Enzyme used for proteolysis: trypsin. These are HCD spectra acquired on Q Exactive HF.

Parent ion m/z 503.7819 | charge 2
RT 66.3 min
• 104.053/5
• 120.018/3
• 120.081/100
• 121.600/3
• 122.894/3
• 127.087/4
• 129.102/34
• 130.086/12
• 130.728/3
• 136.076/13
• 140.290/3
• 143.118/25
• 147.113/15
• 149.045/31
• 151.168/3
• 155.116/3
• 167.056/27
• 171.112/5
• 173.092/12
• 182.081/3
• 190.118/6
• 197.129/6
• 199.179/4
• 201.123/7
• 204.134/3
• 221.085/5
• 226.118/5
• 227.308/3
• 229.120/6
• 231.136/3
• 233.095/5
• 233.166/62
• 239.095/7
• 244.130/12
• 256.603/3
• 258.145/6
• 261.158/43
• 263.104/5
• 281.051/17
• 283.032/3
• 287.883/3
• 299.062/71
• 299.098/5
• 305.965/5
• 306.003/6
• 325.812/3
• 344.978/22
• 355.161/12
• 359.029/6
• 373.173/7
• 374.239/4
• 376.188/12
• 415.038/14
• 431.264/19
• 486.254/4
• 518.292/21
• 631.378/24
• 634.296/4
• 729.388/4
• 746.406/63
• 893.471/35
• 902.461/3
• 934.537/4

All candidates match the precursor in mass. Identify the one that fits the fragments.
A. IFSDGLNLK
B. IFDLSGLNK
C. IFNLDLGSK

B, peptide IFDLSGLNK. Matched b and y ions per candidate: 5 for A, 9 for B and 4 for C.

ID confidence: confident, 99%
Ion assignments: 120.081 -> F immonium; 129.102 -> y1-H2O; 130.086 -> y1-NH3; 143.118 -> internal GL-CO; 147.113 -> y1; 171.112 -> internal GL; 201.123 -> internal LS; 233.166 -> a2; 244.130 -> y2-NH3; 258.145 -> internal LSG; 261.158 -> b2; 263.104 -> internal FD; 373.173 -> internal DLSG; 374.239 -> y3; 376.188 -> b3; 431.264 -> y4; 518.292 -> y5; 631.378 -> y6; 729.388 -> y7-NH3; 746.406 -> b7; 893.471 -> y8